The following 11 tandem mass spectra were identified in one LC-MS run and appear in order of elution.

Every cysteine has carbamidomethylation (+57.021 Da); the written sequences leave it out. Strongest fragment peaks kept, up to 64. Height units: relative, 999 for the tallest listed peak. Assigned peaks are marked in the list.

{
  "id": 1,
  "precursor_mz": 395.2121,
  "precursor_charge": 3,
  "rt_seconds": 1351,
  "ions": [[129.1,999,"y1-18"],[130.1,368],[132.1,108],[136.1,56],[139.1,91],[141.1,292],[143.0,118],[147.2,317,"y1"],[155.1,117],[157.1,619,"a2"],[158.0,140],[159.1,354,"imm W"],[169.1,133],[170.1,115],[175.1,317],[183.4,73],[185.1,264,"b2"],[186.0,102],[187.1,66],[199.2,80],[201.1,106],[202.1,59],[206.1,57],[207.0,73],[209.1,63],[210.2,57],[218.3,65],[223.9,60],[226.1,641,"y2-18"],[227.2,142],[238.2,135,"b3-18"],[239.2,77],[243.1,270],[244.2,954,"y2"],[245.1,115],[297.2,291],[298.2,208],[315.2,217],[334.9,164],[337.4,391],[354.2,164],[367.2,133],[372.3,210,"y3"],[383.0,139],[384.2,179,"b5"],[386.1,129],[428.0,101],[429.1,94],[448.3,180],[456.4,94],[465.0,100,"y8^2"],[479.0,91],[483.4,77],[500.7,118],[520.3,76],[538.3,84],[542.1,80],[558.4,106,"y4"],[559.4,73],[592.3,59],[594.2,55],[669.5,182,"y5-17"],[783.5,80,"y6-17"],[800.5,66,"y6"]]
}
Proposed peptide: SPAGANQWKPK
Match probability: 99%
Modified residues: none
Monoisotopic mass: 1182.6146 Da
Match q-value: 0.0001
Protein: Catalase-peroxidase 1 (katG1, A0R609)
Organism: Mycolicibacterium smegmatis
Stretches of unproven order: S1-P2, G4-A5, N6-Q7

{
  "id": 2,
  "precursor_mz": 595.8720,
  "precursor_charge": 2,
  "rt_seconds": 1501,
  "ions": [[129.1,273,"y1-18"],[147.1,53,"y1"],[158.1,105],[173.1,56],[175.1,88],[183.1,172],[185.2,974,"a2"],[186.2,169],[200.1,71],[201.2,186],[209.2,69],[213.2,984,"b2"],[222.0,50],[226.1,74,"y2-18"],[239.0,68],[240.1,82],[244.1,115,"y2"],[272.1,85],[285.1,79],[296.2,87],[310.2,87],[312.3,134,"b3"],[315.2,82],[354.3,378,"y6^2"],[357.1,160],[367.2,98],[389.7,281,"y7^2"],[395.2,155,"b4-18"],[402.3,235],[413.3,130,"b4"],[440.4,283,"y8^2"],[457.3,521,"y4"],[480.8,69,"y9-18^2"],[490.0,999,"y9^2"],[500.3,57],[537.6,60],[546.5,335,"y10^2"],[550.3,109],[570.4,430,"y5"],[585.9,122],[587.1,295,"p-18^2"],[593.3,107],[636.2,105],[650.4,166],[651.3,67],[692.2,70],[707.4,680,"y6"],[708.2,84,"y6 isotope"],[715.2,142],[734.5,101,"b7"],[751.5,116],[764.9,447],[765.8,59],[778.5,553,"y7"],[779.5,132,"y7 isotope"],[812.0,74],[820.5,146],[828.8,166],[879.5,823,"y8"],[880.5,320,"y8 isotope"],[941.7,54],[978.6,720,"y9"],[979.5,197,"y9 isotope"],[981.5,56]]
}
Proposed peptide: VIVTAHLGRPK
Match probability: 99%
Modified residues: none
Monoisotopic mass: 1189.7295 Da
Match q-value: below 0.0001
Protein: Phosphoglycerate kinase (pgk, A0QWW3)
Organism: Mycolicibacterium smegmatis
Stretches of unproven order: G8-R9

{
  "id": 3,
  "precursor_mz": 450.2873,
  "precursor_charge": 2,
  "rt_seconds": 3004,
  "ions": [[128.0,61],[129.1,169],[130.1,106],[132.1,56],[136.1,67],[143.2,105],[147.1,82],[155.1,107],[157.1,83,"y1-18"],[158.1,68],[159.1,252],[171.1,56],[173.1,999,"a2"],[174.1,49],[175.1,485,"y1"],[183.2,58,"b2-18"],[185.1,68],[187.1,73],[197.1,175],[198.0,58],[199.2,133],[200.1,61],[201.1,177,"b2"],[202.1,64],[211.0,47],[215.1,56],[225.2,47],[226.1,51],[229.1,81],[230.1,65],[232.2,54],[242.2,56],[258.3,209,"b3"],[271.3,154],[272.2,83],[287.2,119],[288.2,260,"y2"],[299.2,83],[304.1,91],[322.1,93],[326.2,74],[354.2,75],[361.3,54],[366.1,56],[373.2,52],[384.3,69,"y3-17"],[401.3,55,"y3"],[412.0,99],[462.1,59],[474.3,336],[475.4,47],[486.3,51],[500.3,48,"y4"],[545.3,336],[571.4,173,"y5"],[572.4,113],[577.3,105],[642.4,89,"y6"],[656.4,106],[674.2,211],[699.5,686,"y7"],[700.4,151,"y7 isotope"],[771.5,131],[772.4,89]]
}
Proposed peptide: SLGAAVLIR
Match probability: 99%
Modified residues: none
Monoisotopic mass: 898.5600 Da
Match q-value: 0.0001
Protein: Sensor histidine kinase PdtaS (pdtaS, A0QTP6)
Organism: Mycolicibacterium smegmatis
Stretches of unproven order: S1-L2

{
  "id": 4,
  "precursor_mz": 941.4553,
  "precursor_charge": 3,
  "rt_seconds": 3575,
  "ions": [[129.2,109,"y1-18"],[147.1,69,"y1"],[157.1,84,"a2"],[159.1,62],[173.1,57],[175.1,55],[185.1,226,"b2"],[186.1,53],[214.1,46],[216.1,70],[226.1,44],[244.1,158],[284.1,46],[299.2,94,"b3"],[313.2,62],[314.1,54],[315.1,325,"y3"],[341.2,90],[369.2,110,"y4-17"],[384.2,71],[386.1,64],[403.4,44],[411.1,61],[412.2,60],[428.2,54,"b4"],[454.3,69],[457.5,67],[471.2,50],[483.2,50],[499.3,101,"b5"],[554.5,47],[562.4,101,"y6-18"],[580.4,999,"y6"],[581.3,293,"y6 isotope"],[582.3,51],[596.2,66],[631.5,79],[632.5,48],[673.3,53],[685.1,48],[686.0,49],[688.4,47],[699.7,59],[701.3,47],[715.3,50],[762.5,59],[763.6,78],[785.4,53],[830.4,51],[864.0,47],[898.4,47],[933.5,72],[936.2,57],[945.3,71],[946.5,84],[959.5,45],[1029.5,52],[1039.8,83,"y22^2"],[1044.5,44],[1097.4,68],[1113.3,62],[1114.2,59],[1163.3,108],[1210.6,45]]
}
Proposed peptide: LANEAMDAAAGIAVPDKASESDDPPAPAK
Match probability: 90%
Modified residues: none
Monoisotopic mass: 2821.3440 Da
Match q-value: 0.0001
Protein: Phosphoglycerate mutase (MSMEG_4305, A0R094)
Organism: Mycolicibacterium smegmatis
Stretches of unproven order: L1-A2, M6-D7, A8-D23, P24-A26, P27-A28

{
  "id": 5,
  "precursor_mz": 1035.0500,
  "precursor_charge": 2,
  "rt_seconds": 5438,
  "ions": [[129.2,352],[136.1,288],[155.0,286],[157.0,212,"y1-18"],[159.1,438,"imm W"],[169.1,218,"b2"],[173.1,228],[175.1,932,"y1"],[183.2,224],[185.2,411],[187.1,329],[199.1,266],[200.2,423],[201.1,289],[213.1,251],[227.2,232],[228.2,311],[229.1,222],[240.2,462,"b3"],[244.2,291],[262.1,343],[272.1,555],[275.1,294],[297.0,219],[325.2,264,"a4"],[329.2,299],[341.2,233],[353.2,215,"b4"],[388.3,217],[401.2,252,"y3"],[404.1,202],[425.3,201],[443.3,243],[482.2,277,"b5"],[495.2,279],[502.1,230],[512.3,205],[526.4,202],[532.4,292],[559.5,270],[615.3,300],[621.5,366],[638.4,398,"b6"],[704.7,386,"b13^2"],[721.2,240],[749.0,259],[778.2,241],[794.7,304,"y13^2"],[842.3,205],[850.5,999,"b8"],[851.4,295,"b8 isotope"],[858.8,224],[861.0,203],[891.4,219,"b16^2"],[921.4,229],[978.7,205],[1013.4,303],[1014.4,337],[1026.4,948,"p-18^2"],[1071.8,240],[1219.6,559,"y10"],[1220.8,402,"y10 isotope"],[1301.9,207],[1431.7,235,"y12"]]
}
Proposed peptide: PAAIERPDTWQAAFNLIR
Match probability: 99%
Modified residues: none
Monoisotopic mass: 2068.0854 Da
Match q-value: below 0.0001
Protein: Orotate phosphoribosyltransferase (pyrE, I7GB03)
Organism: Mycolicibacterium smegmatis
Stretches of unproven order: P1-A2, P7-D8, T9-A13, F14-N15

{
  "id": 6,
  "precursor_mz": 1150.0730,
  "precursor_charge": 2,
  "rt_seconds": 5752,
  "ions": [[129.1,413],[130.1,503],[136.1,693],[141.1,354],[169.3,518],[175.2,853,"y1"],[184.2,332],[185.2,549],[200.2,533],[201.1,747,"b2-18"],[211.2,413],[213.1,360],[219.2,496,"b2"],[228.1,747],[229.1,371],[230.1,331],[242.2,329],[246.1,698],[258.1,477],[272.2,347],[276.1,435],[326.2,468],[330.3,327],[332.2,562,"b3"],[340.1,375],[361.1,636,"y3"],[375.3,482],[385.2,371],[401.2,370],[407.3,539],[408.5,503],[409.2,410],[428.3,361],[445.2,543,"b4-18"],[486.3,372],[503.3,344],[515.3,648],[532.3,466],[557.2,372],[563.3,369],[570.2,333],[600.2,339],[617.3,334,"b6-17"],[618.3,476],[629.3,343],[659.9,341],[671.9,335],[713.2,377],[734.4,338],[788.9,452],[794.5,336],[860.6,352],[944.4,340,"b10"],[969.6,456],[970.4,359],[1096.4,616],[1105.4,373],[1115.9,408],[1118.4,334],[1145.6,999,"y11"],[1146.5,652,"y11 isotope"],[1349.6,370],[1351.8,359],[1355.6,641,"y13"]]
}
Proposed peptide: FALMNGAAPAPLPAASELTDADR
Match probability: 90%
Modified residues: none
Monoisotopic mass: 2298.1314 Da
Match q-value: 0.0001
Protein: Valine--tRNA ligase (valS, I7G5N8)
Organism: Mycolicibacterium smegmatis
Stretches of unproven order: F1-A2, M4-A10, P11-L12, P13-D20, A21-D22

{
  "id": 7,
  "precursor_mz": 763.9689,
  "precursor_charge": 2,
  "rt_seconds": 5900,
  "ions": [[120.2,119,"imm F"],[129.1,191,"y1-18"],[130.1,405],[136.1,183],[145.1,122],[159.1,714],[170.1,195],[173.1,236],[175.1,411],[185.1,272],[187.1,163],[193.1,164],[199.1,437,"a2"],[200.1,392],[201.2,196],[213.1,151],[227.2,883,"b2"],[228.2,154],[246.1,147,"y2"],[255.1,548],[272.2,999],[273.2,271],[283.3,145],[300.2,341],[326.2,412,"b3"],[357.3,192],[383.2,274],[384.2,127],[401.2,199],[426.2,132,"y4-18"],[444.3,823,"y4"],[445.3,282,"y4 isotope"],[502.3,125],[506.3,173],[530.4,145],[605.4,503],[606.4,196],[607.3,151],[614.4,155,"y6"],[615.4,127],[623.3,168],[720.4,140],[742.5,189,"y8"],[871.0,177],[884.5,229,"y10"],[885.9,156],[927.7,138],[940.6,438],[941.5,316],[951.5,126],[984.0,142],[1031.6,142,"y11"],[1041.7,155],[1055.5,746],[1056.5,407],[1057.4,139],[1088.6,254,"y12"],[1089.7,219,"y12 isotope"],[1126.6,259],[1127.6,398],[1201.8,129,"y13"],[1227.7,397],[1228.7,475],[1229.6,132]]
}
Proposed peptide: LLVIGFAAGAGIPTVK
Match probability: 99%
Modified residues: none
Monoisotopic mass: 1525.9232 Da
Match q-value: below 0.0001
Protein: Oxidoreductase, zinc-binding dehydrogenase family protein (MSMEG_0097, A0QNM5)
Organism: Mycolicibacterium smegmatis
Stretches of unproven order: G9-A10, G11-I12, P13-T14, V15-K16

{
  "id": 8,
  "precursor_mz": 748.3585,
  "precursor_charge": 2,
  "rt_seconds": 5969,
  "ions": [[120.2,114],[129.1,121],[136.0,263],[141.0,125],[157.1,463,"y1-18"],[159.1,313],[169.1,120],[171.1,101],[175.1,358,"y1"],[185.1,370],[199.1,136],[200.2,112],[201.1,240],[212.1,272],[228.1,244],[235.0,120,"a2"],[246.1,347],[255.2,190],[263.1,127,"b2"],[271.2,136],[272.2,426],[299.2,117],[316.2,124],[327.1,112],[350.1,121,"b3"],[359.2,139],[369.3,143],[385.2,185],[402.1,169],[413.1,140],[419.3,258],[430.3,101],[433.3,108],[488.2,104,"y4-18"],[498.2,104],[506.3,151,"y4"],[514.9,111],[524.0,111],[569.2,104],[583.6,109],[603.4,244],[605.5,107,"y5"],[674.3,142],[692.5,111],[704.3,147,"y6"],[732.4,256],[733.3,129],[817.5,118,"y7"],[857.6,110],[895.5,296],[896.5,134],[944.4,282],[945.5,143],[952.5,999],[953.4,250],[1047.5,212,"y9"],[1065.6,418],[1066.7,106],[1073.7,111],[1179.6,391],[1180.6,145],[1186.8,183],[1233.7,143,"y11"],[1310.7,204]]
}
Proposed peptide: FDSVDDLVVAMER
Match probability: 90%
Modified residues: none
Monoisotopic mass: 1494.7024 Da
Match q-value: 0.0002
Protein: Riboflavin biosynthesis protein (ribF, I7FJY0)
Organism: Mycolicibacterium smegmatis
Stretches of unproven order: F1-D2, A10-E12

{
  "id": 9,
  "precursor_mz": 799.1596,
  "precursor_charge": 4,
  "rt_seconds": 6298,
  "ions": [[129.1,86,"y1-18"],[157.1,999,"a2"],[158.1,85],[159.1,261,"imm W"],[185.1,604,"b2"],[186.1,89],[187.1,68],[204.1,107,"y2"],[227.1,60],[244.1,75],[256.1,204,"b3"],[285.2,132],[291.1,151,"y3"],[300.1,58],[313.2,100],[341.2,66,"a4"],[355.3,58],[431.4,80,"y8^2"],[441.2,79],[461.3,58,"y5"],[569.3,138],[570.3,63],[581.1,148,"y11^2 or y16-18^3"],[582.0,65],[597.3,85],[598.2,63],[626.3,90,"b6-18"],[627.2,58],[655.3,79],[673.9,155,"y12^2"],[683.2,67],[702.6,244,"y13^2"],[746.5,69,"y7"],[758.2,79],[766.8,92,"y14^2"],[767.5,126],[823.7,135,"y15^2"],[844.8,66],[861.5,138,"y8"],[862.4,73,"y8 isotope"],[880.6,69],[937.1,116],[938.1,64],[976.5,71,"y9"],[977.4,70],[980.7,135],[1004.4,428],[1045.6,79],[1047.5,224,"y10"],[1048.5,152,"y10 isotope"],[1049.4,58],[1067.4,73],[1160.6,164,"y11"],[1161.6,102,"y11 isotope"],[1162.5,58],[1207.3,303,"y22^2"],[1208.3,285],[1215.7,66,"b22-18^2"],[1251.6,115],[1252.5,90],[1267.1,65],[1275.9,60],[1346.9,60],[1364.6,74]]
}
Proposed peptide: ALALQFHPEVDVDLLEGWLADDREGISGK
Match probability: 99%
Modified residues: none
Monoisotopic mass: 3192.6091 Da
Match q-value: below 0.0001
Stretches of unproven order: A1-L2, L4-H7, P8-L14, R23-E24, G25-I26, G28-K29

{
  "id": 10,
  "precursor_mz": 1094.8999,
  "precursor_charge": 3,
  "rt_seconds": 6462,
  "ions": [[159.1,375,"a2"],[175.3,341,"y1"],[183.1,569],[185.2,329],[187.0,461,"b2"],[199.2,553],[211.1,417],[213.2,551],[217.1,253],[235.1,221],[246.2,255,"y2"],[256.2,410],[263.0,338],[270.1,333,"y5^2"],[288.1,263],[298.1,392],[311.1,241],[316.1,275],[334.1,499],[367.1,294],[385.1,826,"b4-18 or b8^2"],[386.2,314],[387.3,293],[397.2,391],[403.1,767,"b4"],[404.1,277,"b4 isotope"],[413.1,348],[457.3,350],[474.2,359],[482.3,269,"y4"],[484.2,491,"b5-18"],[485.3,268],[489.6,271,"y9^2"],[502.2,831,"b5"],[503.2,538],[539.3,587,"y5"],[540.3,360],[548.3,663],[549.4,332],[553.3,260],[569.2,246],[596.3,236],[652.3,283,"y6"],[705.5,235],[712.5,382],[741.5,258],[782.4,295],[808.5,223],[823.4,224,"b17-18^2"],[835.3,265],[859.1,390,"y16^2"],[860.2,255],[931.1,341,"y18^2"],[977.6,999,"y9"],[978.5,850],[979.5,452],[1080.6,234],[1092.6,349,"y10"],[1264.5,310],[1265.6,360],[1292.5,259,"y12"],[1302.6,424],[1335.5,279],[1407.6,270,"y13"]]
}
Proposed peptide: DASEVLGPIEQALVGSPIVDAEDPVELGHVAR
Match probability: 90%
Modified residues: none
Monoisotopic mass: 3281.6780 Da
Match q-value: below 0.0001
Protein: Hydrogenase-2, large subunit (hybC, A0QUM7)
Organism: Mycolicibacterium smegmatis
Stretches of unproven order: D1-A2, S3-E4, L6-V14, G15-S16, P17-V19, A21-E22, P24-E26, H29-V30

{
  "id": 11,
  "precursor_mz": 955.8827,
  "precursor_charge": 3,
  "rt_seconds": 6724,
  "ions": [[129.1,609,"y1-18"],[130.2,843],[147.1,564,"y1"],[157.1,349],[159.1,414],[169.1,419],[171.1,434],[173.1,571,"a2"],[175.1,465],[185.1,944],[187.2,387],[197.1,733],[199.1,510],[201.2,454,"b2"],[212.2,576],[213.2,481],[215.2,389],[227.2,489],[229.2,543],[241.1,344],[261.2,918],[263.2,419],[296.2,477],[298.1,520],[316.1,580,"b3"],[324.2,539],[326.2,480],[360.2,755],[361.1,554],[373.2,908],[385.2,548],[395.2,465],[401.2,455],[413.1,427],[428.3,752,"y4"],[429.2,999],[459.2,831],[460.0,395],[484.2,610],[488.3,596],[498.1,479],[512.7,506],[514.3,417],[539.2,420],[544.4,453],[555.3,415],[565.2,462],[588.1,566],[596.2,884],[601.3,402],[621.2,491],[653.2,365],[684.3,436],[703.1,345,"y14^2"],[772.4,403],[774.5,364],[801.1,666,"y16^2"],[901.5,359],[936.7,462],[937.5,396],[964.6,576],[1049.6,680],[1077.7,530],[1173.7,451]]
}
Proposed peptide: SLDSLLDLVPVIPVVVVHDAADAVPIAK
Match probability: 90%
Modified residues: none
Monoisotopic mass: 2864.6263 Da
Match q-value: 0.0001
Protein: 2-dehydro-3-deoxy-phosphogluconate aldolase (eda, A0QP88)
Organism: Mycolicibacterium smegmatis
Stretches of unproven order: S1-L2, S4-I12, P13-V14, V15-V24, P25-A27

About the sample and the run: The origin of the sample is Mycolicibacterium smegmatis. Experimental condition: material: whole cells; medium: Middlebrook 7H9; time: mid-exponential phase (OD600 0.8); genotype: nagA deletion mutant. The protein sample was treated with trypsin for digestion. Spectra were acquired on Orbitrap Fusion. MS2 resolution: low (0.5 m/z tolerance).